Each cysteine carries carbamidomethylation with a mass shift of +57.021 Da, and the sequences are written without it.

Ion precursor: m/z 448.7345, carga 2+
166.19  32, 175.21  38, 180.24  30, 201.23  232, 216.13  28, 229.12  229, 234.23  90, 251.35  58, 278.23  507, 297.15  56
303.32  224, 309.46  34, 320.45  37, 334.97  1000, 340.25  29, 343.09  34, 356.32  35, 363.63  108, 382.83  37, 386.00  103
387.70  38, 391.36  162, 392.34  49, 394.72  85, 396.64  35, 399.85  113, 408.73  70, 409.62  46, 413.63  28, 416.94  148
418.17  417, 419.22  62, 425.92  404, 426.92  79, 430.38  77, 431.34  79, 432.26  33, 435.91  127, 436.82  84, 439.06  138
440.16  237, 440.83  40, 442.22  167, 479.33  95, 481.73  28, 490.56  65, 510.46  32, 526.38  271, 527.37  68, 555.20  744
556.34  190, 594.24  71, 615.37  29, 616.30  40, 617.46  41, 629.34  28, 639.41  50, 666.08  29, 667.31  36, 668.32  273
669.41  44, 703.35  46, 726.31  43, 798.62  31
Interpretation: DIIHDAGR
Estimated probability: 98%
Runners-up: n/a
PTMs: none
Chemical formula: C37H61N13O13
Bonds covered: 6 of 7
From protein: Uncharacterized protein (M408DRAFT_220644, A0A0C3AYW0)
Neutral mass: 895.454 Da
Fragment ions: 175.21 -> y1, 303.32 -> y3, 418.17 -> y4, 555.20 -> y5, 278.23 -> y5++, 668.32 -> y6, 334.97 -> y6++, 391.36 -> y7++, 229.12 -> b2, 479.33 -> b4, 594.24 -> b5, 419.22 -> y4 13C, 556.34 -> y5 13C, 669.41 -> y6 13C

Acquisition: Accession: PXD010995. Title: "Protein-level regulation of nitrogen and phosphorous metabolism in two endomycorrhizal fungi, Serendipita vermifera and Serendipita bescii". The sample was taken from Serendipita vermifera MAFF 305830. The sample was digested using trypsin. Fragment masses are of low resolution, good to about 0.5 m/z.